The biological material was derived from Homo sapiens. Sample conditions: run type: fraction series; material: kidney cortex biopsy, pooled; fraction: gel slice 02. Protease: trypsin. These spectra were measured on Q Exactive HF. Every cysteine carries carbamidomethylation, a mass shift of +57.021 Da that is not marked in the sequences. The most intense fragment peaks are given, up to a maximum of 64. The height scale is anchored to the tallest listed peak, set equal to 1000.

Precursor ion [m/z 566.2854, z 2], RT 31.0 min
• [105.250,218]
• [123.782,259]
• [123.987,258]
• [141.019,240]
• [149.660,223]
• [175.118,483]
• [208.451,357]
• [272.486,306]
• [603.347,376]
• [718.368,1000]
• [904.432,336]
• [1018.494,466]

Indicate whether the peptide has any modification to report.
Yes, the peptide carries deamidation on N5.

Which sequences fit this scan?
INGEN[+0.9840]SEVIR
Posterior probability: 0.98
Not ruled out: none

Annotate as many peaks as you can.
175.118 (y1+), 603.347 (y5+), 718.368 (y6+), 904.432 (y8+)

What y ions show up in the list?
y1, y5, y6 and y8.

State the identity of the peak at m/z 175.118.
Ion: y1+. m/z: 175.118. Corresponds to the last residue (R), charge 1+.

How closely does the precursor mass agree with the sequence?
The m/z calculates to 566.2857, so the error is -0.5 ppm.

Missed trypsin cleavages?
No, none.